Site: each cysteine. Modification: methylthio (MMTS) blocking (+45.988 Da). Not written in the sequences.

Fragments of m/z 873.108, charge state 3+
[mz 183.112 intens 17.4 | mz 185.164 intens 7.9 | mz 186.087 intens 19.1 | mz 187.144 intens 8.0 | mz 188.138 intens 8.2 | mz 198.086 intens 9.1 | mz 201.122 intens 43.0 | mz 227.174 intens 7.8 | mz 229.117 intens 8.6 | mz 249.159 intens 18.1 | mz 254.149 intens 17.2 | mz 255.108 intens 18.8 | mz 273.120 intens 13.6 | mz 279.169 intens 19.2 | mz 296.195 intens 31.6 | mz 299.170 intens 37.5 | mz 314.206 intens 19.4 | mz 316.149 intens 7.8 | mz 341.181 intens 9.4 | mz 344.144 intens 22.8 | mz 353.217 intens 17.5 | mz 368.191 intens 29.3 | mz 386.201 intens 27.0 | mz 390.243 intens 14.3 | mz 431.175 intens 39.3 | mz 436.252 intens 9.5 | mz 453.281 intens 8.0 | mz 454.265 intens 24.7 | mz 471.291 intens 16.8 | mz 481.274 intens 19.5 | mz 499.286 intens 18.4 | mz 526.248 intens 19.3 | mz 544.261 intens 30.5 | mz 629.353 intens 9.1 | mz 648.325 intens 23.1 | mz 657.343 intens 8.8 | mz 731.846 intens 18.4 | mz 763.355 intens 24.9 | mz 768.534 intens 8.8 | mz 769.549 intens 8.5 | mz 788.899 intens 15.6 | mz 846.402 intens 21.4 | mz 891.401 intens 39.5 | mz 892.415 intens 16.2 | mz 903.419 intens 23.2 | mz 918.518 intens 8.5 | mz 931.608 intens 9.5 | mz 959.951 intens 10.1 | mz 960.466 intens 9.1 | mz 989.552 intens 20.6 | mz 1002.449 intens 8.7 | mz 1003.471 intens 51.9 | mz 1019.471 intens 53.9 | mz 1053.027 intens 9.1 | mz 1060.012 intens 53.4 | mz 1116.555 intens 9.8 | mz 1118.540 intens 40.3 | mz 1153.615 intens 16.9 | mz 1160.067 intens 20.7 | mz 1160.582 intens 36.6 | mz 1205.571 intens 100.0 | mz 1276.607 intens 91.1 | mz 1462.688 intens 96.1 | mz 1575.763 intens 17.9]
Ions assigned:
390.243  y_3 +SRK
648.325  y_5 +EE
763.355  y_6 +D
1019.471  y_8 +QQ
1118.540  y_9 +V
1205.571  y_10 +S
1276.607  y_11 +A
1462.688  y_12 +W
731.846  y_12²⁺
1575.763  y_13 +I
903.419  y_15²⁺ +DD
959.951  y_16²⁺ +L
1003.471  y_17²⁺ +S
1060.012  y_18²⁺ +L
1116.555  y_19²⁺ +L
1160.067  y_20²⁺ +S
299.170  b_3 +LGQ
386.201  b_4 +S
499.286  b_5 +L
1002.449  y_8-NH3
368.191  b_4-H2O
481.274  b_5-H2O
471.291  a_5
183.112  int(SL-H2O)
186.087  int(GQ)
201.122  int(SL)
227.174  int(LL)
229.117  int(LD)
255.108  int(GQS-H2O)
273.120  int(GQS)
296.195  int(SLL-H2O)
314.206  int(SLL)
316.149  int(SLD)
344.144  int(LDD)
431.175  int(SLDD)
Proposed sequence: LGQSLLSLDDIWASVQQDEESRK 99%
Modified residues: none
Chemical formula: C112H181N31O41
Calculated monoisotopic mass: 2616.3031 Da
Matched intensity: 70%
Bond coverage: 15 of 22
Protein match: Protein TMA108 (TMA108, P40462)
Residues whose order the peaks leave open: L1-Q3, S21-K23

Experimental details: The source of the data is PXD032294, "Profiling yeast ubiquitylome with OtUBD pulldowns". Sample: Saccharomyces cerevisiae. Recorded for this sample: material: whole cell lysate, affinity pulldown eluate; medium: YPD; time: mid-exponential phase. The digesting enzyme was trypsin. The data come from Q Exactive.